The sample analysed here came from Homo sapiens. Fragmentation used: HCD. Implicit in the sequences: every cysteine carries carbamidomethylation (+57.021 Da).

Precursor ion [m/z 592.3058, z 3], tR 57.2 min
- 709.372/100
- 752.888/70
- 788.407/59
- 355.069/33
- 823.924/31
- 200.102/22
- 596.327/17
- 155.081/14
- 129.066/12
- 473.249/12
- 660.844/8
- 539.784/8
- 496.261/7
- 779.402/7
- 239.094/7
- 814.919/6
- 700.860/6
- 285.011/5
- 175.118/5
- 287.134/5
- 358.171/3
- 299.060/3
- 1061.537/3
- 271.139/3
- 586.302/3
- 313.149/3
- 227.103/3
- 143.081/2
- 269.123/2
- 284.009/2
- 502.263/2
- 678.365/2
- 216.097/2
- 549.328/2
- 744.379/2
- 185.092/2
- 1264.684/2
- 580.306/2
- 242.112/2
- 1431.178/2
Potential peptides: {"GAAASPELSALEEAFRR": "99%"}
Formula: C76H123N23O26; Monoisotopic mass: 1773.9010 Da; Share of listed intensity explained: 78%; Protein's organism: Homo sapiens; Measured neutral mass: 1773.896 Da; Order taken from the database: G1-A2, S9-E12, A14-R16
What each peak is: 709.372 = y12 2+, 752.888 = y13 2+, 788.407 = y14 2+, 823.924 = y15 2+, 200.102 = b3, 596.327 = y10 2+, 129.066 = b2, 660.844 = y11 2+, 539.784 = y9 2+, 779.402 = y14-H2O 2+, 814.919 = y15-H2O 2+, 700.860 = y12-NH3 2+, 175.118 = y1, 358.171 = b5, 1061.537 = y9-NH3, 271.139 = b4, 586.302 = precursor-H2O 3+, 227.103 = int PE, 143.081 = int AA, 678.365 = y5, 549.328 = y4, 744.379 = y13-NH3 2+, 185.092 = int SP